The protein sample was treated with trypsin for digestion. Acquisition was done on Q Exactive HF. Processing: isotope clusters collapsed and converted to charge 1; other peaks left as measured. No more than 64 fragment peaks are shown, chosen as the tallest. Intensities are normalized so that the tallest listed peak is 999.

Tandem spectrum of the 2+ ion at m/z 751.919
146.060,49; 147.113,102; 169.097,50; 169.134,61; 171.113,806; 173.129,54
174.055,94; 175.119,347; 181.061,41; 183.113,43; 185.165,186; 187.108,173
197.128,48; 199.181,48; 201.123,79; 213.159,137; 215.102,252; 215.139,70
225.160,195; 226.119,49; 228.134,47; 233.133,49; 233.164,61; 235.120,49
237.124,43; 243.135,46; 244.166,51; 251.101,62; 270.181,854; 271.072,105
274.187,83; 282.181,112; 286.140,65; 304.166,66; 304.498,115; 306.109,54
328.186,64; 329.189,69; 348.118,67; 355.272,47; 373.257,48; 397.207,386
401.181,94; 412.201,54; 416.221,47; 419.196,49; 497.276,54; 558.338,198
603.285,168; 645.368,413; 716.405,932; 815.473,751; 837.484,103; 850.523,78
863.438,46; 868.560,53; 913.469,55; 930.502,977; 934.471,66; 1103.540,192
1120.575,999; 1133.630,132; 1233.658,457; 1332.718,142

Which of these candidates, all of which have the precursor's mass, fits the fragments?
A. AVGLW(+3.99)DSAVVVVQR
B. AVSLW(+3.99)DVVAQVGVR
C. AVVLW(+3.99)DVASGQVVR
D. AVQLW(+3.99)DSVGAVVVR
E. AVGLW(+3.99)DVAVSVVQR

Option C. The matched b and y ions number 5 for A, 6 for B, 13 for C, 6 for D and 5 for E.

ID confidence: 0.90
Annotation:
- 1120.575: y10
- 930.502: y9
- 716.405: y7
- 270.181: b3
- 171.113: b2
- 815.473: y8
- 1233.658: y11
- 645.368: y6
- 175.119: y1
- 215.102: internal DV
- 558.338: y5
- 1103.540: y10-17
- 185.165: internal VL-28
- 187.108: internal DV-28
- 1332.718: y12
- 213.159: internal VL
- 274.187: y2
- 304.166: internal LW(+3.99)
- 286.140: internal DVA
- 913.469: y9-17
- 306.109: internal W(+3.99)D
- 373.257: y3
- 228.134: internal QV